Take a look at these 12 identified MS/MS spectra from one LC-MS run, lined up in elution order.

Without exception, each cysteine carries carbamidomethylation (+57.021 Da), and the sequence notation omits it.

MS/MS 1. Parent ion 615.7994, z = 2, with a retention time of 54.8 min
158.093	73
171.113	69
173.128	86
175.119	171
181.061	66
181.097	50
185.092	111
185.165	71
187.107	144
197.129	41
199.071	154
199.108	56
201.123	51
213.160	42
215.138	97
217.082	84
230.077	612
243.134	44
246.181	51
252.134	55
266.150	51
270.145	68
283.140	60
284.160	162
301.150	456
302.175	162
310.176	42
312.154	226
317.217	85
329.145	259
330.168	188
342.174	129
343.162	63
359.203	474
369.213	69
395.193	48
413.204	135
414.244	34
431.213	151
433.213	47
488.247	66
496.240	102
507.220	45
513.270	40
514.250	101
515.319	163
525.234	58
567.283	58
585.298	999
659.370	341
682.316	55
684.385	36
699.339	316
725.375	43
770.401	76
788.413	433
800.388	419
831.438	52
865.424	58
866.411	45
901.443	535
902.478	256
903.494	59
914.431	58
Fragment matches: y1 at 175.119; y3 at 359.203; y4 at 488.247; y5 at 585.298; y6 at 699.339; y7 at 800.388; y8 at 901.443; b2 at 217.082; b3 at 330.168; b4 at 431.213; y1-NH3 at 158.093; y3-NH3 at 342.174; y5-H2O at 567.283; y6-NH3 at 682.316; b2-H2O at 199.071; b3-H2O at 312.154; b4-H2O at 413.204; b5-H2O at 514.250; a3 at 302.175; internal SL-CO at 173.128; internal PS at 185.092; internal LT-H2O at 197.129; internal SL at 201.123; internal LT at 215.138
Likeliest peptide: (ac)-SSLTTNPEPSR, near certain, 99%
Precursor error: -3.7 ppm
Matched intensity: 52%
Protein match: Oligopeptide/dipeptide ABC transporter, permease protein (SPO3776, Q5LLY9)
Apparently also in the isolation window: GGDVIEGSPTAVK, charge 2, m/z 615.32; its peaks: b3 at 230.077; y2 at 246.181; y3 at 317.217; b4 at 329.145; y5 at 515.319; y7 at 659.370; y8 at 788.413

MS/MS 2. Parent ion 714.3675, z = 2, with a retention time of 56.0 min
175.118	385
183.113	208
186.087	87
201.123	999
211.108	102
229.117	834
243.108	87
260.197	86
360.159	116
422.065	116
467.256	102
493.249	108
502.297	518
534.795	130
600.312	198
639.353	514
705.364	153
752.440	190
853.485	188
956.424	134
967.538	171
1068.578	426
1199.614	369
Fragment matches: y2 at 260.197; y5 at 502.297; y6 at 639.353; y7 at 752.440; y8 at 853.485; y9 at 967.538; y10 at 1068.578; y10^2 at 534.795; y11 at 1199.614; y11^2 at 600.312; b2 at 229.117; b3 at 360.159; b2-H2O at 211.108; a2 at 201.123; parent-H2O^2 at 705.364; internal GQ at 186.087; internal GQG at 243.108
Likeliest peptide: EVMTNTLHGQGIK, near certain, 99%
Precursor error: -2.4 ppm
Matched intensity: 83%
Protein match: gamma-glutamyl-gamma-aminobutyrate hydrolase (SPO2837, Q5LPL1)

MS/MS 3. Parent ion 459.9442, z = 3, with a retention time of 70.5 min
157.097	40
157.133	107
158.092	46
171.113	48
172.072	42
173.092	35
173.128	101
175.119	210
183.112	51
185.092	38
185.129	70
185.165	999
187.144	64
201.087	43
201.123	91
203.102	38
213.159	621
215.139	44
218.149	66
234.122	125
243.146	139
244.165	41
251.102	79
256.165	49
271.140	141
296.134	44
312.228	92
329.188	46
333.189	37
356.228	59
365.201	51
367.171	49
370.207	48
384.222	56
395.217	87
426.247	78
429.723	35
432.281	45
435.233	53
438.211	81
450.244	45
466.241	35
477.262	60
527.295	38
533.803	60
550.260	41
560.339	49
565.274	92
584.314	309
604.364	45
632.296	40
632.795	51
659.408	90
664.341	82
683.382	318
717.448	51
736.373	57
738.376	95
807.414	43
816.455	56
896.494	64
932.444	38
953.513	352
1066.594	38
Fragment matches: y2 at 218.149; y4 at 426.247; y5 at 527.295; y6 at 584.314; y7 at 683.382; y10 at 896.494; y11 at 953.513; y11^2 at 477.262; y12 at 1066.594; y12^2 at 533.803; b2 at 213.159; b3 at 312.228; y2-NH3 at 201.123; y7-H2O^2 at 333.189; a2 at 185.165; internal GV at 157.097; internal IG at 171.113; internal GGG at 172.072; internal GVV at 256.165; internal GGGV at 271.140; internal GTH at 296.134; internal GTHA at 367.171
Likeliest peptide: VLVIGGGVVGTHAAK, near certain, 99%
Precursor error: -2.3 ppm
Matched intensity: 57%
Protein match: Alanine dehydrogenase (ald, Q5LX18)

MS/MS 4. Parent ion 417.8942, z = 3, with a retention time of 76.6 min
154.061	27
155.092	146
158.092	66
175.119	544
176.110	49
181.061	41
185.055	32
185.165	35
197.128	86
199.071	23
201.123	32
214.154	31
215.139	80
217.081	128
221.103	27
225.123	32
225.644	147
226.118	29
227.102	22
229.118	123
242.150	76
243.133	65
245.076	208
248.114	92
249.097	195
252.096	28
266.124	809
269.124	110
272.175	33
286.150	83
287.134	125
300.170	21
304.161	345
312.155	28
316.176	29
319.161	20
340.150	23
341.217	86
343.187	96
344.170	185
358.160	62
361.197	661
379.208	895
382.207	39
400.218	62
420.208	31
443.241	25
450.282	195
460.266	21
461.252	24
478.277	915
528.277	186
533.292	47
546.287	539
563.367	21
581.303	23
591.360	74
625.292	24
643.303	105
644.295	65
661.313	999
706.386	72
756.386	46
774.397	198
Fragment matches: y1 at 175.119; y2 at 304.161; y4 at 546.287; y5 at 661.313; y6 at 774.397; b2 at 266.124; b3 at 379.208; b4 at 478.277; b5 at 591.360; b6 at 706.386; y1-NH3 at 158.092; y2-H2O at 286.150; y2-NH3 at 287.134; y3-NH3 at 400.218; y4-H2O at 528.277; y5-H2O at 643.303; y6-H2O at 756.386; b2-H2O at 248.114; b2-NH3 at 249.097; b3-H2O at 361.197; b4-H2O at 460.266; b4-NH3 at 461.252; a4 at 450.282; a5 at 563.367; internal ID-CO at 201.123; internal QL-CO at 214.154; internal EL-CO at 215.139; internal DE-CO at 217.081; internal EL-H2O at 225.123; internal ID at 229.118; internal QL at 242.150; internal EL at 243.133; internal DE at 245.076; internal IDE-H2O at 340.150; internal QLV at 341.217; internal IDE at 358.160
Likeliest peptide: HQLVIDELER, near certain, 99%
Precursor error: -0.9 ppm
Matched intensity: 85%
Protein match: Glutamate dehydrogenase (SPO1743, Q5LSM4)

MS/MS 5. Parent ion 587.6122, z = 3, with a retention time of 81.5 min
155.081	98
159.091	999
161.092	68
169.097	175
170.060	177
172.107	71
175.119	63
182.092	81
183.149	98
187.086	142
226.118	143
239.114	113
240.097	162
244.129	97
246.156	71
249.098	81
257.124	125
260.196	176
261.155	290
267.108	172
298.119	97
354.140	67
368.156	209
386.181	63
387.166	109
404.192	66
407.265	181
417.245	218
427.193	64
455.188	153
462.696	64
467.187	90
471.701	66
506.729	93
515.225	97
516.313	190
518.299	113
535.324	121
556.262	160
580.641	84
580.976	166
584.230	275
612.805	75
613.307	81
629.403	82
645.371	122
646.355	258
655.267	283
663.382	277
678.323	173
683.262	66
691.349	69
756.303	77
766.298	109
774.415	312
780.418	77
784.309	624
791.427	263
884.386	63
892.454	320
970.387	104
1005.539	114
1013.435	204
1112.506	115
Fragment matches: y2 at 260.196; y3 at 407.265; y4 at 535.324; y5 at 663.382; b4 at 455.188; b5 at 584.230; b6 at 655.267; b7 at 784.309; b8 at 970.387; y4-NH3 at 518.299; y5-NH3 at 646.355; y6-NH3 at 774.415; b7-H2O at 766.298; a2 at 161.092; a4 at 427.193; internal EH-CO at 239.114; internal EH-H2O at 249.098; internal QQ at 257.124; internal EH at 267.108; internal SEH at 354.140; internal AEW at 387.166; internal QQF at 404.192; internal EHEA at 467.187; internal AEWQ at 515.225; imm(W) at 159.091
Likeliest peptide: TSEHEAEWQQQFLK, near certain, 99%
Precursor error: -1.0 ppm
Matched intensity: 50%
Protein match: Transcriptional regulator, AsnC family (SPO2631, Q5LQ65)

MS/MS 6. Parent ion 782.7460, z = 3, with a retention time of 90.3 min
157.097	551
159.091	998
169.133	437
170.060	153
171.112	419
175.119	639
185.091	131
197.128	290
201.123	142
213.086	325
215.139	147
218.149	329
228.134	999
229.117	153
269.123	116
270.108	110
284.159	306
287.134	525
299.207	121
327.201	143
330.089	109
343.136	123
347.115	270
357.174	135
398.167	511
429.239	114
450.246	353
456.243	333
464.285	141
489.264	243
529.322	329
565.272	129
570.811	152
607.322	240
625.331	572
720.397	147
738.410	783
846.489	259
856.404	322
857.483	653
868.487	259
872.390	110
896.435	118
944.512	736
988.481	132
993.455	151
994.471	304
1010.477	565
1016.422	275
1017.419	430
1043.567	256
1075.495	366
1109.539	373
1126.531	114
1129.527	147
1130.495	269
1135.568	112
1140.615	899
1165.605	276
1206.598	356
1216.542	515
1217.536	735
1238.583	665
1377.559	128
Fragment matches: y2 at 218.149; y5 at 489.264; y9 at 857.483; y9^2 at 429.239; y10 at 944.512; y11 at 1043.567; y12 at 1140.615; y12^2 at 570.811; b2 at 201.123; b6 at 625.331; b7 at 738.410; b11 at 1135.568; b12 at 1206.598; b6-H2O at 607.322; b7-H2O at 720.397; internal PDG at 270.108; internal PVS at 284.159; internal AIAA at 327.201; internal PDGQ at 398.167
Likeliest peptide: ISHSSLLPDGQAPVSPSAIAAEAK, very likely, 90%
Precursor error: -2.8 ppm
Matched intensity: 32%
Protein match: NADH-dependent flavin oxidoreductase, Oye family (SPO2615, Q5LQ81)

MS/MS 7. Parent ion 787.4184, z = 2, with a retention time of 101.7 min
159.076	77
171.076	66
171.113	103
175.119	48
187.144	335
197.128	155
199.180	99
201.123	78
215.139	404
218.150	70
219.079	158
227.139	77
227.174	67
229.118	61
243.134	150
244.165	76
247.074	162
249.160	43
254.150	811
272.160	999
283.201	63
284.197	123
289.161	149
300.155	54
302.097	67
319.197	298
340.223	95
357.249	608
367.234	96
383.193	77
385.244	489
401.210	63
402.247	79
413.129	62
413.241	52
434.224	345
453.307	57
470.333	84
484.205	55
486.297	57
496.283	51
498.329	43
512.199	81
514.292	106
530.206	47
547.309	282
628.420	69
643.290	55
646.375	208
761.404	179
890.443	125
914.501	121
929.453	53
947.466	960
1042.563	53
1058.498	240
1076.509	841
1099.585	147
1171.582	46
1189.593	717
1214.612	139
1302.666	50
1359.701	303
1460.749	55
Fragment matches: y2 at 218.150; y3 at 319.197; y4 at 434.224; y5 at 547.309; y6 at 646.375; y7 at 761.404; y8 at 890.443; y9 at 947.466; y10 at 1076.509; y11 at 1189.593; y12 at 1302.666; y13 at 1359.701; y14 at 1460.749; b2 at 215.139; b3 at 272.160; b4 at 385.244; b5 at 498.329; y2-NH3 at 201.123; y9-H2O at 929.453; y10-H2O at 1058.498; y11-H2O at 1171.582; b2-H2O at 197.128; b3-H2O at 254.150; b4-H2O at 367.234; a2 at 187.144; a3 at 244.165; a4 at 357.249; a5 at 470.333; internal TG at 159.076; internal GL at 171.113; internal LL-CO at 199.180; internal LL at 227.174; internal LD at 229.118; internal LE at 243.134; internal GLL at 284.197; internal LEG at 300.155; internal GED at 302.097; internal GLLE at 413.241
Likeliest peptide: ITGLLEGEDVLDTAK, near certain, 99%
Precursor error: -1.5 ppm
Matched intensity: 82%
Protein match: 3-phosphoshikimate 1-carboxyvinyltransferase (aroA, Q5LLK7)
Apparently also in the isolation window: DMLDGGAGNDLLIGGR, charge 2, m/z 787.38; its peaks: y1 at 175.119; b2 at 247.074; y3 at 289.161; y4 at 402.247; y9 at 914.501; y11 at 1042.563; y12 at 1099.585; y13 at 1214.612

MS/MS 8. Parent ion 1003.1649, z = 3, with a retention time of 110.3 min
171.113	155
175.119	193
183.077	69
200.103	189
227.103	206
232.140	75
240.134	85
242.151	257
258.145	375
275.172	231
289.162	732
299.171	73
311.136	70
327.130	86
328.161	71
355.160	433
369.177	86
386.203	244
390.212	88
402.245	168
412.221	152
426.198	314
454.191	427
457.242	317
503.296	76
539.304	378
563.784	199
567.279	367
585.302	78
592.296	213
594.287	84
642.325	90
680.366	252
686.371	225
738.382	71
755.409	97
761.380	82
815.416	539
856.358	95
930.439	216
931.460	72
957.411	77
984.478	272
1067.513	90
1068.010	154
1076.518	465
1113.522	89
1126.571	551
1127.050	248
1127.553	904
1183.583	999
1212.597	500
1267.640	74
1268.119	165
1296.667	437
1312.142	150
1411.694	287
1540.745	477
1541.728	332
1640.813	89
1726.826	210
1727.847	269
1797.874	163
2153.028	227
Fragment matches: y1 at 175.119; y2 at 232.140; y3 at 289.162; y4 at 402.245; y5 at 539.304; y6 at 686.371; y7 at 815.416; y8 at 930.439; y10 at 1126.571; y10^2 at 563.784; y11 at 1183.583; y11^2 at 592.296; y12 at 1296.667; y13 at 1411.694; y14 at 1540.745; y16 at 1726.826; y17 at 1797.874; y20^2 at 1076.518; y21^2 at 1127.050; b3 at 258.145; b4 at 386.203; b5 at 457.242; b6 at 585.302; b7 at 642.325; b8 at 755.409; y20-H2O^2 at 1067.513; y20-NH3^2 at 1068.010; b3-H2O at 240.134; b4-NH3 at 369.177; b8-NH3 at 738.382; internal GL at 171.113; internal QA at 200.103; internal PE at 227.103; internal LQ at 242.151; internal GLQ at 299.171; internal QAQ at 328.161; internal PEQ at 355.160; internal PEQA at 426.198
Likeliest peptide: SGLQAQGITPEQASVEDLGPVDEFHIGGR, near certain, 99%
Precursor error: +1.5 ppm
Matched intensity: 66%
Protein match: Methyltransferase type 11 domain-containing protein (SPO2245, Q5LR84)

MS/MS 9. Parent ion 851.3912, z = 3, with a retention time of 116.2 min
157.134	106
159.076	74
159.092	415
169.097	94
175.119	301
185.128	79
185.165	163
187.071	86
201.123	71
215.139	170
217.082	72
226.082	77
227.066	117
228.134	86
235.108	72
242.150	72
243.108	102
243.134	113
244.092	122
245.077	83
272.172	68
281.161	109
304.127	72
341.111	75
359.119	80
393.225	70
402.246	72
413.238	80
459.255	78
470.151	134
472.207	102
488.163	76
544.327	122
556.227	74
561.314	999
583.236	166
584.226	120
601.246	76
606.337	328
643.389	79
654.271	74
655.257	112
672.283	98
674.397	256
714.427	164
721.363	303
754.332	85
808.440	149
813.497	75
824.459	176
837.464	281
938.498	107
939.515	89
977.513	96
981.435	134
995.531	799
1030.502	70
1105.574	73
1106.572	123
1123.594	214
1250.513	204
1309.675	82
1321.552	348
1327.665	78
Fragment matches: y1 at 175.119; y3 at 393.225; y5 at 561.314; y5^2 at 281.161; y6 at 674.397; y7 at 837.464; y9 at 995.531; y10 at 1123.594; y11 at 1309.675; b2 at 245.077; b4 at 488.163; b5 at 601.246; b6 at 672.283; y9-H2O at 977.513; y10-H2O at 1105.574; y10-NH3 at 1106.572; b2-H2O at 227.066; b4-H2O at 470.151; b5-H2O at 583.236; b5-NH3 at 584.226; b6-H2O at 654.271; b6-NH3 at 655.257; b7-NH3 at 754.332; a2 at 217.082; internal LA-CO at 157.134; internal GT at 159.076; internal PA at 169.097; internal LA at 185.128; internal DA at 187.071; internal EN-H2O at 226.082; internal NL at 228.134; internal EN at 244.092; internal DEN-H2O at 341.111; internal DEN at 359.119; internal DENL at 472.207; imm(W) at 159.092
Likeliest peptide: EDENLAVDADGNWQGTYIPAFAR, near certain, 98%
Precursor error: -3.8 ppm
Matched intensity: 62%
Protein match: SapC protein, putative (SPO2717, Q5LPX9)

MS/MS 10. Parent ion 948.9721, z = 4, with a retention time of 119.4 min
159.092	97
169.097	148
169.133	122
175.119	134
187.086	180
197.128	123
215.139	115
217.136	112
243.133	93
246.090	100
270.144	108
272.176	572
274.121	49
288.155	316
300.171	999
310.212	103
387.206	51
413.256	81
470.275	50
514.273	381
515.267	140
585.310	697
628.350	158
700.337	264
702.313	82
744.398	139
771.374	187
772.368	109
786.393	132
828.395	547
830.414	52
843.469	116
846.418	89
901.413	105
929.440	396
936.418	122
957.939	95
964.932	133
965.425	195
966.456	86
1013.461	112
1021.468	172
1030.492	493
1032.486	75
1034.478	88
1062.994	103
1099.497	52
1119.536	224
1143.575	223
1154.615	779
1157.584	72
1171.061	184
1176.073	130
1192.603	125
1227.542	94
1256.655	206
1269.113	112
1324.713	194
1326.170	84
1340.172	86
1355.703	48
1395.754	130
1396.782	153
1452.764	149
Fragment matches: y1 at 175.119; y5 at 514.273; y6 at 585.310; y7 at 700.337; y8 at 771.374; y9 at 828.395; y10 at 929.440; y11 at 1030.492; y12 at 1143.575; y13 at 1256.655; y28^2 at 1340.172; b2 at 300.171; b3 at 413.256; b4 at 470.275; b23^2 at 1171.061; b25^2 at 1269.113; b25^3 at 846.418; y11-NH3 at 1013.461; a2 at 272.176; internal AP at 169.097; internal PV-CO at 169.133; internal PV at 197.128; internal LT at 215.139; internal PVL at 310.212; imm(W) at 159.092
Likeliest peptide: LWLGPDDGFLPHGLAGGAHDADQPVLLTTGADAPNGAR, very likely, 90%
Precursor error: -1.7 ppm
Matched intensity: 55%
Protein match: DNA polymerase III, chi subunit, putative (SPO2452, Q5LQN6)

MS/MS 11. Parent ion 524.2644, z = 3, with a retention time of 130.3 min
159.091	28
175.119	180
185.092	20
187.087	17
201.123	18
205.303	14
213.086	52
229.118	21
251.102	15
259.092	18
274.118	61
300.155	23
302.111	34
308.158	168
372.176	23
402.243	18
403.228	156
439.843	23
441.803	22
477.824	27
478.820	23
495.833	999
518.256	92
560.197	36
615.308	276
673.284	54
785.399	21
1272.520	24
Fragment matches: y1 at 175.119; y3 at 403.228; y4 at 518.256; y5 at 615.308; y5^2 at 308.158; b2 at 302.111; b4 at 560.197; b5 at 673.284; a2 at 274.118; internal PD-CO at 185.092; internal DL-CO at 201.123; internal PD at 213.086; internal DL at 229.118; internal EE at 259.092; internal EEL at 372.176; imm(W) at 159.091
Likeliest peptide: DWEELLAVPDLDR, near certain, 99%
Precursor error: +2.5 ppm
Matched intensity: 50%
Protein match: Uncharacterized protein (SPO3114, Q5LNT9)

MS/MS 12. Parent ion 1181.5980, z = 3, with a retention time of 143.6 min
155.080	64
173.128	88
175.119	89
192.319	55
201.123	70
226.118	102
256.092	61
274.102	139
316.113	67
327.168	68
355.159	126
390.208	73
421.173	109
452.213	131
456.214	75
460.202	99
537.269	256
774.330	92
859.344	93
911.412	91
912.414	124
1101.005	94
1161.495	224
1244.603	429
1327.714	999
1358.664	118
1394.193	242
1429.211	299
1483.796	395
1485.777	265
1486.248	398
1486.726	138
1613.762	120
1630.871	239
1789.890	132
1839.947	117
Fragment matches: y1 at 175.119; y3 at 390.208; y13 at 1327.714; y15 at 1483.796; y16 at 1630.871; y23^2 at 1244.603; y27^2 at 1429.211; b3 at 274.102; b5 at 460.202; b3-H2O at 256.092; b4-H2O at 355.159; internal TV-CO at 173.128; internal TV at 201.123
Likeliest peptide: GDTVSIIAANIPEMYEAHFGVPMAGAVLNAINTR, very likely, 90%
Precursor error: +0.7 ppm
Matched intensity: 49%
Protein match: 3-methylmercaptopropionyl-CoA ligase (SPO0677, Q5LVM3)

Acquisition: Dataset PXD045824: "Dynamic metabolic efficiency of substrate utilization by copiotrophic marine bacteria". Organisms in this study: Alteromonas macleodii and Ruegeria pomeroyi DSS-3. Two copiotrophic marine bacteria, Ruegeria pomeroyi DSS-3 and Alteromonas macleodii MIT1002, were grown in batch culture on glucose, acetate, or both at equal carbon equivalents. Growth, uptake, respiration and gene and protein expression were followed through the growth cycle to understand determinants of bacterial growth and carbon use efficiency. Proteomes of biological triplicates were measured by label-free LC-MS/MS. Sample conditions: strain: DSS-3; material: cells; medium: acetate. The digest was prepared with trypsin. Spectra were acquired on Orbitrap Fusion.